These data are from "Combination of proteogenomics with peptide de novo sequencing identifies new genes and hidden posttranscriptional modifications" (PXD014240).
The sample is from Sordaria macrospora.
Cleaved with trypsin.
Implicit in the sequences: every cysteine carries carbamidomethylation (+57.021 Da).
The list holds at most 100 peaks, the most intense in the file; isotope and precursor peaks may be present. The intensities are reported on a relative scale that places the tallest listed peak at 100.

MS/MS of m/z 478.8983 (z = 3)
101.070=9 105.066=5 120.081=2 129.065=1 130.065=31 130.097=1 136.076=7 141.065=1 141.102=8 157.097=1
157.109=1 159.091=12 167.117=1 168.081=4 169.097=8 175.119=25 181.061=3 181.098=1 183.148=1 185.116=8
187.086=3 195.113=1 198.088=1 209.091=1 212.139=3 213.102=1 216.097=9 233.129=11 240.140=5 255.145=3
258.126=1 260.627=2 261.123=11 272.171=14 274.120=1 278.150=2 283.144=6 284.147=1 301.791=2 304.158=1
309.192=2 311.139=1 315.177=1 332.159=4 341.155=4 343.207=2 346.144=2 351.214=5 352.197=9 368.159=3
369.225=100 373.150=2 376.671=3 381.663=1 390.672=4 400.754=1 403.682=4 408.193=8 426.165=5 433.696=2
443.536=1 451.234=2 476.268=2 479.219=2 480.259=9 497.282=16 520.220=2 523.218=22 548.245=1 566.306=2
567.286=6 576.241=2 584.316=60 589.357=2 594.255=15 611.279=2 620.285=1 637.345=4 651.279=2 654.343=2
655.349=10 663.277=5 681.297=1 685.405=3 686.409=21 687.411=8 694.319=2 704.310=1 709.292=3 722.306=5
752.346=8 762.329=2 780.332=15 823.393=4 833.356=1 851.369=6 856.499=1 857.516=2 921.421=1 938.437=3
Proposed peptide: APYFDWASQPPR (0.99)
Modified residues: none
Formula: C68H91N17O18
Mass error: +0.2 ppm
Explained intensity: 70%
Cleavages seen: 9 of 11
From protein: tyrosinase (SMACR_01459, A0A8S8ZTB1)
Measured neutral mass: 1433.673 Da
Fragment ions:
101.070	imm(Q)
120.081	imm(F)
136.076	imm(Y)
141.102	a2
157.109	y1-H2O
159.091	imm(W)
167.117	internal PP-CO
169.097	b2
175.119	y1
185.116	y3^2
195.113	internal PP
198.088	internal SQ-H2O
216.097	internal SQ
233.129	internal PY-CO
255.145	y2-NH3
258.126	internal WA
261.123	internal PY
272.171	y2
283.144	internal YF-CO
284.147	internal YF-CO 13C
311.139	internal YF
332.159	b3
351.214	y3-H2O
352.197	y3-NH3
369.225	y3
373.150	internal DWA
408.193	internal PYF
426.165	internal YFD
497.282	y4
520.220	internal FDWA
523.218	internal PYFD
566.306	y5-H2O
567.286	y5-NH3
576.241	b5-H2O
584.316	y5
594.255	b5
637.345	y6-H2O
655.349	y6
762.329	b6-H2O
780.332	b6
833.356	b7-H2O
851.369	b7
938.437	y8-H2O